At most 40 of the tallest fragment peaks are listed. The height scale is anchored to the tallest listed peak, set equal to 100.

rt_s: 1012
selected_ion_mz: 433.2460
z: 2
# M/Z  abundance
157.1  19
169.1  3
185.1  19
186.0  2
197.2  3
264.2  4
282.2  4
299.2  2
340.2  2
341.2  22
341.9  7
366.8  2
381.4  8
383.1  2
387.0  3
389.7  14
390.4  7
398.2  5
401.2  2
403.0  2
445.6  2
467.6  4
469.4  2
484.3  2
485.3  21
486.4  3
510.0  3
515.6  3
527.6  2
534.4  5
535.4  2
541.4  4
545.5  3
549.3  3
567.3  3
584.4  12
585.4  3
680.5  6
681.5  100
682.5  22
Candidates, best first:
1. SPPVSVNR[+10.0083] (confidence 99%)
Theoretical neutral mass: 864.4693 Da
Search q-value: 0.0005
Protein's organism: Mus musculus
Observed mass: 864.477 Da
Assignments:
m/z 157.1: a2
m/z 185.1: y1 or b2
m/z 264.2: b3-H2O
m/z 299.2: y2
m/z 341.2: y6^2+
m/z 389.7: y7^2+
m/z 398.2: y3
m/z 485.3: y4
m/z 486.4: y4 M+1
m/z 549.3: b6-H2O
m/z 584.4: y5
m/z 585.4: y5 M+1
m/z 681.5: y6
m/z 682.5: y6 M+1

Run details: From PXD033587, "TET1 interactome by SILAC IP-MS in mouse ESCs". Material from Mus musculus was analysed. The sample: material: embryonic stem cells; silac mix: empty vector IP (light) vs Tet1 FLAG IP (heavy). The sample was digested using trypsin. Precursors were fragmented using CID; instrument: LTQ Orbitrap Velos. Expect fragment mass errors of up to 0.5 m/z.